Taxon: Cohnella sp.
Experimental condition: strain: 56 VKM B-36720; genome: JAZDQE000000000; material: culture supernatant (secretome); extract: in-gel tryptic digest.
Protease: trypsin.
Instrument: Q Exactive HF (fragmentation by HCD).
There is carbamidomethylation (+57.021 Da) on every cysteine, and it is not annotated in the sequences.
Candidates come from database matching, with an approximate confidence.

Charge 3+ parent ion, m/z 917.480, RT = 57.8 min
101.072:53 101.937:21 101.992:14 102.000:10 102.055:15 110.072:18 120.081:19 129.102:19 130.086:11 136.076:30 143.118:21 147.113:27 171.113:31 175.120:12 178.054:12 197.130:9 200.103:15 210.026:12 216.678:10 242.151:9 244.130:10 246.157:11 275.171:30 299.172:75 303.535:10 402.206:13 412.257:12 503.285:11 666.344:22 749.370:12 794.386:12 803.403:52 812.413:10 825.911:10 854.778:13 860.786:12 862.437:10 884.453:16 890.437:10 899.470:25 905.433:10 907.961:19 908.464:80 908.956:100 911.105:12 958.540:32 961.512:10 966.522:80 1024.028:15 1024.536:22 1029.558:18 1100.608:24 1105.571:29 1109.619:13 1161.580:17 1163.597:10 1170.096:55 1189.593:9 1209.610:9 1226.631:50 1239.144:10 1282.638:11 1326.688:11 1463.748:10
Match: VAQIEYDPNRTSYIALIHYLDGAK
Conf.: 99%
Alternative assignments: none
Modifications: none | Molecular formula: C125H192N32O38 | Calculated monoisotopic mass: 2749.4075 Da | Matched intensity: 66% | Cleavages seen: 14 of 23 | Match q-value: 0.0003 | Source protein: Large ribosomal subunit protein uL2 (rplB, A0ABT6T984) | Protein positions: 78-101 | Order not fixed by the main ion series: P8-I14, L20-D21, G22-A23
Peak labels:
y1 147.11
y3 275.17
y5 503.29
y6 666.34
y7 803.40
y7^2 402.21
y9 1029.56
y10 1100.61
y17^2 966.52
y18^2 1024.03
y19^2 1105.57
y20^2 1170.10
y21^2 1226.63
y23^3 884.45
b2 171.11
b3 299.17
b4 412.26
b14^2 825.91
y1-H2O 129.10
y1-NH3 130.09
y8-NH3 899.47
y20-NH3^2 1161.58
b16-H2O^2 908.96
a2 143.12
int. AQ 200.10
int. QI 242.15
immonium Q 101.07
immonium E 102.06
immonium H 110.07
immonium Y 136.08
y18^2 13C 1024.54